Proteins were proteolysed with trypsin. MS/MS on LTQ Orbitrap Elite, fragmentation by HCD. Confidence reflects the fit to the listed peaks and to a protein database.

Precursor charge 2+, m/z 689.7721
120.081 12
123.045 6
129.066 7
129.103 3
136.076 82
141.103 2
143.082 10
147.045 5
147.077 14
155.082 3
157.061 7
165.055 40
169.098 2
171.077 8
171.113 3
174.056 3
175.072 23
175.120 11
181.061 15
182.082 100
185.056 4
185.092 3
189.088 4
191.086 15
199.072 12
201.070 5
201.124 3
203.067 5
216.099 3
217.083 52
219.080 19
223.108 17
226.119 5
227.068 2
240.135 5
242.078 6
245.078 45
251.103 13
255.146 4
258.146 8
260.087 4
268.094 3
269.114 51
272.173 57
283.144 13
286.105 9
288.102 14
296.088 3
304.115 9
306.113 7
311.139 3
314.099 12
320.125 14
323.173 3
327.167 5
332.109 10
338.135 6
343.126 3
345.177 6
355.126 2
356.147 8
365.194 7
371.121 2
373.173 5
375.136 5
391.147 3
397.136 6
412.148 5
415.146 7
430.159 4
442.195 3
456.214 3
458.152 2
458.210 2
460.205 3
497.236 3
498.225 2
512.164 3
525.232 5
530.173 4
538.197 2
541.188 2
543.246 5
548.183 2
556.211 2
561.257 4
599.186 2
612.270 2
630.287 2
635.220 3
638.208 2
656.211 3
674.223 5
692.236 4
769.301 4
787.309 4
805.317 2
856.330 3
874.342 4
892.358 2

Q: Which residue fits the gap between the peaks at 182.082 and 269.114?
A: The peaks are 87.032 apart, matching serine (S) with residue mass 87.032.

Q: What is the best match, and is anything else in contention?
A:
- DESTDSGLSMSSY - 0.99

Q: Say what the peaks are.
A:
  136.076 immonium Y
  147.077 int(SS-CO)
  157.061 int(SS-H2O)
  171.077 int(ST-H2O)
  171.113 int(GL)
  175.072 int(SS)
  182.082 y1
  185.056 int(DS-H2O)
  189.088 int(ST)
  191.086 int(SM-CO)
  201.070 int(SM-H2O)
  201.124 int(LS)
  203.067 int(DS)
  217.083 a2
  219.080 int(SM)
  227.068 b2-H2O
  240.135 int(SGL-H2O)
  242.078 int(DSG-H2O)
  245.078 b2
  251.103 y2-H2O
  258.146 int(SGL)
  260.087 int(DSG)
  269.114 y2
  288.102 int(SMS-H2O)
  304.115 a3
  306.113 int(SMS)
  314.099 b3-H2O
  332.109 b3
  338.135 y3-H2O
  345.177 int(SGLS)
  356.147 y3
  373.173 int(DSGL)
  391.147 int(STDS)
  415.146 b4-H2O
  530.173 b5-H2O
  548.183 b5
  556.211 y5-H2O
  635.220 b6
  674.223 b7-H2O
  692.236 b7
  787.309 b8-H2O
  805.317 b8
  874.342 b9-H2O
  892.358 b9